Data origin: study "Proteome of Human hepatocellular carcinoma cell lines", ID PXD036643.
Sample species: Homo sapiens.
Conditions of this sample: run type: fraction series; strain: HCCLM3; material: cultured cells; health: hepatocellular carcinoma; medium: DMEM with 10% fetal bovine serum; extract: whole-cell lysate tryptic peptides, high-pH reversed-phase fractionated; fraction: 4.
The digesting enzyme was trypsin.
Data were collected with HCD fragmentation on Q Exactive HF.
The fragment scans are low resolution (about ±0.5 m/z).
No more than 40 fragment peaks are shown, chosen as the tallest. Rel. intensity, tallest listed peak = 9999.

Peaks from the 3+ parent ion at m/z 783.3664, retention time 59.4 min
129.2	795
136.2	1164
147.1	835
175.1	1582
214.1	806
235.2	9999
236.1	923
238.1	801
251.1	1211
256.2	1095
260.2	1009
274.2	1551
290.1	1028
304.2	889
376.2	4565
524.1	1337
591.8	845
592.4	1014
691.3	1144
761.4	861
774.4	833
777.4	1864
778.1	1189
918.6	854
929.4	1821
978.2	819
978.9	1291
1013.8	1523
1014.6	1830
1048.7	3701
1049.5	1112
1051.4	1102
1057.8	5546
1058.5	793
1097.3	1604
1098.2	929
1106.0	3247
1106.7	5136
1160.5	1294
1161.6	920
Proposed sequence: HPSAVTAC[+57.0215]NLDLENLVTDSNR and a sodium ion in place of a proton (+21.982 Da), position not fixed by the fragments - 90%
Species: Homo sapiens
Fragment matches: 175.1 (y1), 235.2 (b2), 304.2 (b3-18), 376.2 (y3), 691.3 (y6), 777.4 (precursor-18^3), 918.6 (y8), 929.4 (b17^2 or y16^2), 1013.8 (y18^2), 1048.7 (y19-18^2), 1051.4 (b10), 1057.8 (y19^2), 1106.0 (y20^2), 1160.5 (y10), 1161.6 (y10 M+1)